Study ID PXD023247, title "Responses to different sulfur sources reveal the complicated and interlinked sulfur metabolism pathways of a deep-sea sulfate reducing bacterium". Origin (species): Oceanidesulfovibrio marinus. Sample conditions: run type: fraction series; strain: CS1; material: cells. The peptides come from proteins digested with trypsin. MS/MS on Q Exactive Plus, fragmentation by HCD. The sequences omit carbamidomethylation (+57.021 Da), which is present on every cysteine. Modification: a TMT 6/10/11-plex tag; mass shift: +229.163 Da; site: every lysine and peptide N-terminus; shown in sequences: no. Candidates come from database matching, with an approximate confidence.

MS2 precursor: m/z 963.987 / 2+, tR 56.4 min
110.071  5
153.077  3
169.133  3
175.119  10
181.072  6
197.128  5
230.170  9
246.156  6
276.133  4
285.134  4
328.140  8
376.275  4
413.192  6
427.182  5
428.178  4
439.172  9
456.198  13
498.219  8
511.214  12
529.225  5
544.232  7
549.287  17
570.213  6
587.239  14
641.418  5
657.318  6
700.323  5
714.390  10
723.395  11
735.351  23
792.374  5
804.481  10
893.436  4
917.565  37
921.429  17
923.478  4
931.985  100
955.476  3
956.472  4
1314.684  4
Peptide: GFDNELSGLLM(+15.99)QAMR [doubtful]; else GFDNELSGLLMQAM(+15.99)R [doubtful]
Annotation, taking the likeliest candidate: 175.119 = y1, 230.170 = tag ion, 549.287 = b3, 792.374 = b5, 931.985 = parent-64^2, 955.476 = parent-17^2, 1314.684 = y12-64